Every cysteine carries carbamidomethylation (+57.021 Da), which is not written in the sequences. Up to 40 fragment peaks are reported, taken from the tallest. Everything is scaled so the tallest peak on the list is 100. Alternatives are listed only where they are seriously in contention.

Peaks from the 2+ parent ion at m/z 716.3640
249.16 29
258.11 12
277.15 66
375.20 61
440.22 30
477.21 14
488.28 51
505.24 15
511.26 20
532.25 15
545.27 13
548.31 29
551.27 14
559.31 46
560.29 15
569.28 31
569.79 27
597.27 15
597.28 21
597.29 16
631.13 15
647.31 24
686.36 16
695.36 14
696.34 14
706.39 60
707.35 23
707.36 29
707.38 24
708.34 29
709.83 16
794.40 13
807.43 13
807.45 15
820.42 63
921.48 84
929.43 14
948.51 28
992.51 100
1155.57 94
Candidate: YLYATNFAINNK
Match confidence: 0.99
PTMs: none
Monoisotopic mass: 1430.7194 Da
Precursor error: -4.2 ppm
Bonds covered: 8 of 11
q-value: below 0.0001
Observed mass: 1430.713 Da
Identified fragments:
* 249.16 = a2
* 277.15 = b2
* 375.20 = y3
* 440.22 = b3
* 488.28 = y4
* 511.26 = b4
* 559.31 = y5
* 569.28 = y10-H2O^2
* 706.39 = y6
* 707.36 = precursor-H2O^2
* 708.34 = b6-H2O
* 820.42 = y7
* 921.48 = y8
* 992.51 = y9
* 1155.57 = y10

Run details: In terms of species, the sample is from Flavobacterium sp. F52. Sample conditions: strain: DSM2064 (UW101); material: whole cells; medium: minimal A medium with xyloglucan. enzyme=trypsin. Acquisition was done on Orbitrap Fusion.